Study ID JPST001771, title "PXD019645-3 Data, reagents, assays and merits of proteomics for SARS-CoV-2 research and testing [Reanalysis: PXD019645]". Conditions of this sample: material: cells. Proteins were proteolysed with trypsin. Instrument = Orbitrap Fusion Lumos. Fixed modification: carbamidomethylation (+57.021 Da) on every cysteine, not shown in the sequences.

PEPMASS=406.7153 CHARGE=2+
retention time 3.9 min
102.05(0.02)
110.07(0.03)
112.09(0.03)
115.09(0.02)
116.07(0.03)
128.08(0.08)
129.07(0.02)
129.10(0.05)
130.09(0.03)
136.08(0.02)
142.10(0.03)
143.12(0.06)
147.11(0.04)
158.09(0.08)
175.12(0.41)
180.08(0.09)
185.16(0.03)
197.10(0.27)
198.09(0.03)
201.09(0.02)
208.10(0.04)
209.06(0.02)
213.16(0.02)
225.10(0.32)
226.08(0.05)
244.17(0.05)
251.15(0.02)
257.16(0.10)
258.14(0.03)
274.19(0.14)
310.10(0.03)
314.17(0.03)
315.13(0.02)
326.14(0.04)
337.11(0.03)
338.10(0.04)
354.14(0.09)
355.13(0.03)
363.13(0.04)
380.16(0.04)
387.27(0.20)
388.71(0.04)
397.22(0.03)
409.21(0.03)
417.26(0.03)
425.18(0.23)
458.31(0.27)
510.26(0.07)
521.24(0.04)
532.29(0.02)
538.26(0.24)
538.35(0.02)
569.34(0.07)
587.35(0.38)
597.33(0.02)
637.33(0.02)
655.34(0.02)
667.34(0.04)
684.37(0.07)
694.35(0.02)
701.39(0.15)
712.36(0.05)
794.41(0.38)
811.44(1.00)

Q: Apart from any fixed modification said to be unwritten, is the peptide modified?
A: Yes, it is modified: cyclisation to pyroglutamate on the N-terminus.

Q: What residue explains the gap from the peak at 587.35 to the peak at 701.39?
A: The two peaks differ by 114.04; this matches asparagine (N), residue mass 114.04.

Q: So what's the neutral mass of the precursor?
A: In daltons, 811.416, from (m/z − 1.00728) × 2.

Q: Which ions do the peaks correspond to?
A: 175.12 is y1 | 587.35 is y5 | 458.31 is y4 | 387.27 is y3 | 701.39 is y6 | 274.19 is y2 | 257.16 is y2-NH3 | 158.09 is y1-NH3 | 684.37 is y6-NH3 | 569.34 is y5-H2O | 226.08 is b2 | 521.24 is b5-H2O | 338.10 is b3-NH3 | 337.11 is b3-H2O | 355.13 is b3 | 198.09 is a2 | 112.09 is immonium R-NH3 | 314.17 is internal EAL | 209.06 is b2-NH3 | 102.05 is immonium E | 315.13 is internal NEA

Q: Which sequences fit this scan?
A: [-17.0265]-QNEALVR (prob. 0.99)